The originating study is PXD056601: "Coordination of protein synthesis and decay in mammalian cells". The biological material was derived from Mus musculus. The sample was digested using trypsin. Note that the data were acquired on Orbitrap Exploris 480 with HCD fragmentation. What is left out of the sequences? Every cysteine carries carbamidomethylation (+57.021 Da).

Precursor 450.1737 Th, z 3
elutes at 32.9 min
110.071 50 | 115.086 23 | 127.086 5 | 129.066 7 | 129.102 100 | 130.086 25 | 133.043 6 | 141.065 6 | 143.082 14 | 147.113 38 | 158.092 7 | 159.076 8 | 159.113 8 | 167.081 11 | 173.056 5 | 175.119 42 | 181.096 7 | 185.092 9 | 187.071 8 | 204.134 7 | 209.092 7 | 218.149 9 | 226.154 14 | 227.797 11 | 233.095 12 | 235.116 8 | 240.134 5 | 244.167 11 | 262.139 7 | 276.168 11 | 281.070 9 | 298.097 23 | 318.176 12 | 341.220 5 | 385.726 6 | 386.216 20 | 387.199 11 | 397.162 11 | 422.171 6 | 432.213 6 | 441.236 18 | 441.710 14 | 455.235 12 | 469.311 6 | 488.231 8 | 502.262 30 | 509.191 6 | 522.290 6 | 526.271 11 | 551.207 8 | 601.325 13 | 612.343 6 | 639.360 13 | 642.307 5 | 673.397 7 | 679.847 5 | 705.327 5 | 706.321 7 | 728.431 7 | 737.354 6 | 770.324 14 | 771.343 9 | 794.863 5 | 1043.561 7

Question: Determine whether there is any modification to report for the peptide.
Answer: No modification to report.

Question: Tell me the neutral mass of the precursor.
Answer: By the relation M = (m/z − 1.00728) × 3, M is 1347.499 Da.

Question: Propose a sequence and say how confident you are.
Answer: HPCNASMECDK
Probability: 99%

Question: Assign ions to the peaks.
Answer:
- y(1)-H2O+, 129.102
- immonium H, 110.071
- y(1)+, 147.113
- y(1)-NH3+, 130.086
- b(2)+, 235.116
- y(4)+, 551.207
- y(2)+, 262.139
- b(4)+, 509.191
- y(3)+, 422.171
- immonium C(cam), 133.043